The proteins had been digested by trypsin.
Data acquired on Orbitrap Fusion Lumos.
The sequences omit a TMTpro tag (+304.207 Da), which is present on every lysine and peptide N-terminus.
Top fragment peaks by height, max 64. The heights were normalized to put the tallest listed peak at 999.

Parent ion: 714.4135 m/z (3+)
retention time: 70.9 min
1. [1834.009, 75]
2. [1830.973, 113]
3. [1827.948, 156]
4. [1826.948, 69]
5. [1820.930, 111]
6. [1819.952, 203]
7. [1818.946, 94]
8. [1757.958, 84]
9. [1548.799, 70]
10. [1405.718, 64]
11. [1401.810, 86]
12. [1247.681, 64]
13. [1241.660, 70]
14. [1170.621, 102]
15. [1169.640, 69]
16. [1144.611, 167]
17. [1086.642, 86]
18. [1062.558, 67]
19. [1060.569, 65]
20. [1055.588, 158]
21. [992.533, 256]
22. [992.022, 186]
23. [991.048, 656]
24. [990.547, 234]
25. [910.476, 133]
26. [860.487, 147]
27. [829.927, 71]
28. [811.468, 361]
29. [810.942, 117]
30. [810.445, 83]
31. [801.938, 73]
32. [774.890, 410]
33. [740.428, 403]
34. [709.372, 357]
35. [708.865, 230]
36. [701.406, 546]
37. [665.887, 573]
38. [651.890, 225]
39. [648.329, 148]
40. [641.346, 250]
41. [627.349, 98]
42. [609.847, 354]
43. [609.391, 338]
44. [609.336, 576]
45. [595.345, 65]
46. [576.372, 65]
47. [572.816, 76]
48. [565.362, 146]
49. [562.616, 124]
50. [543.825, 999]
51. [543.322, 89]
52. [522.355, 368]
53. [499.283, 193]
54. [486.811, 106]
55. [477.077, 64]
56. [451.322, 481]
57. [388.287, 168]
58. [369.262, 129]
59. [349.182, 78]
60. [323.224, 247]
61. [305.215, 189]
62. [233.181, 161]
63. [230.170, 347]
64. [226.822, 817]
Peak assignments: {"451.322": "y1 +K", "522.355": "y2 +A", "609.391": "y3 +S", "740.428": "y4 +M", "811.468": "y5 +A", "1055.588": "y7 +ML", "1170.621": "y8 +D", "1241.660": "y9 +A", "369.262": "b1++ +K", "1086.642": "b4 +YAD", "543.825": "b4++", "665.887": "b6++ +ML", "1401.810": "b7 +A", "701.406": "b7++", "810.445": "b9++ +MS", "801.938": "b9-NH3++", "305.215": "cleaved tag", "810.942": "b9++ M+1"}
ID: KYADMLAMSAK
Reliability: 99%
Chemical formula: C77[13C]21H164N16[15N]6O25S2; Calculated mass: 2140.2206 Da; Mass error: -0.9 ppm; Matched intensity: 38%; Bond coverage: 9 of 10; Precursor neutral mass: 2140.219 Da; Peptide ends: one end was not made by the enzyme; Stretches of unproven order: M5-L6